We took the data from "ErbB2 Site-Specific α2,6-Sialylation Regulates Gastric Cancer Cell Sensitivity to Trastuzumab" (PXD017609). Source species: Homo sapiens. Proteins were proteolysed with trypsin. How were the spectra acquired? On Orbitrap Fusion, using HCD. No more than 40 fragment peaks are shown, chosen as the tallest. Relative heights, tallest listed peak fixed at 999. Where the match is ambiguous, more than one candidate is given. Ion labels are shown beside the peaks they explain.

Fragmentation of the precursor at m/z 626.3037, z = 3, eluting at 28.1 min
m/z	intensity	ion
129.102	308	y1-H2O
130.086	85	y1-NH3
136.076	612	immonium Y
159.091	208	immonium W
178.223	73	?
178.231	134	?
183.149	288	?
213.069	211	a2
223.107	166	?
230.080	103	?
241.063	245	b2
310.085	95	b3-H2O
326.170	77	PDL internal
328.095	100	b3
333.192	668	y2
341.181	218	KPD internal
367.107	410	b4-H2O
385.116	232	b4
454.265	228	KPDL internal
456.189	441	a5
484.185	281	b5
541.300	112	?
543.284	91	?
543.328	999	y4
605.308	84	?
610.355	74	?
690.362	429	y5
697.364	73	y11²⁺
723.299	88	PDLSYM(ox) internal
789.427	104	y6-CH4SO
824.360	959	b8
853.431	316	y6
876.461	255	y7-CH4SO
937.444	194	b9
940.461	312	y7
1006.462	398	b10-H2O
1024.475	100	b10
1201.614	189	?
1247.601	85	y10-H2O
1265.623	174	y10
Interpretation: C(pyrocam)PSGVKPDLSYM(ox)PIWK (0.75) or none of these (0.25)
Measured neutral mass: 1875.889 Da